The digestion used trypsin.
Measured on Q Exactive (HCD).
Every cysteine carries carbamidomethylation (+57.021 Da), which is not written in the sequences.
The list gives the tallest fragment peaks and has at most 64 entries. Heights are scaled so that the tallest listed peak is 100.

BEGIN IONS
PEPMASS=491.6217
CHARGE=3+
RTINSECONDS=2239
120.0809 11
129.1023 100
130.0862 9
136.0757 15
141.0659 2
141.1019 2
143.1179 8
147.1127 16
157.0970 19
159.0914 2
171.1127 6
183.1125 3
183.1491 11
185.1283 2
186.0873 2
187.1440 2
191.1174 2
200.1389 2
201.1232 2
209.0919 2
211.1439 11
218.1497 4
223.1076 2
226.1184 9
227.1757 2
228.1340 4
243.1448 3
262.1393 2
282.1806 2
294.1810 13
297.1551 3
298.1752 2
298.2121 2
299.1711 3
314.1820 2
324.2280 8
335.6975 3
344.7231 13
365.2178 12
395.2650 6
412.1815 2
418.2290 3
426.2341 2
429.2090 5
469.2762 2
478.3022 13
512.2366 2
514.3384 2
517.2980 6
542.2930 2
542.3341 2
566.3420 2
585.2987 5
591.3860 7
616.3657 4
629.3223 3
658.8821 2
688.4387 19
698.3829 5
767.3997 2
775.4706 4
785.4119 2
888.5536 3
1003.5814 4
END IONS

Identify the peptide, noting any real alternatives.
GVANKDLSPLLAFK
Reliability: 99%

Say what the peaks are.
m/z 129.1023: a2
m/z 157.0970: b2
m/z 688.4387: y6
m/z 147.1127: y1
m/z 478.3022: y4
m/z 294.1810: y2
m/z 344.7231: y6²⁺
m/z 365.2178: y3
m/z 183.1491: PL-CO internal
m/z 120.0809: immonium F
m/z 211.1439: PL internal
m/z 130.0862: y1-NH3
m/z 143.1179: VA-CO internal
m/z 324.2280: PLL internal
m/z 591.3860: y5
m/z 395.2650: PLLA internal
m/z 171.1127: VA internal
m/z 585.2987: b6
m/z 429.2090: ANKD internal
m/z 698.3829: b7
m/z 1003.5814: y9
m/z 775.4706: y7
m/z 228.1340: b3
m/z 243.1448: NK internal
m/z 888.5536: y8
m/z 183.1125: y3²⁺
m/z 186.0873: AN internal
m/z 785.4119: b8
m/z 542.3341: PLLAF internal
m/z 201.1232: LS internal
m/z 200.1389: a3
m/z 658.8821: y12²⁺
m/z 298.2121: LLA internal
m/z 298.1752: LSP internal
m/z 566.3420: y10²⁺
m/z 767.3997: b8-H2O
m/z 314.1820: ANK internal
m/z 185.1283: LA internal
m/z 227.1757: LL internal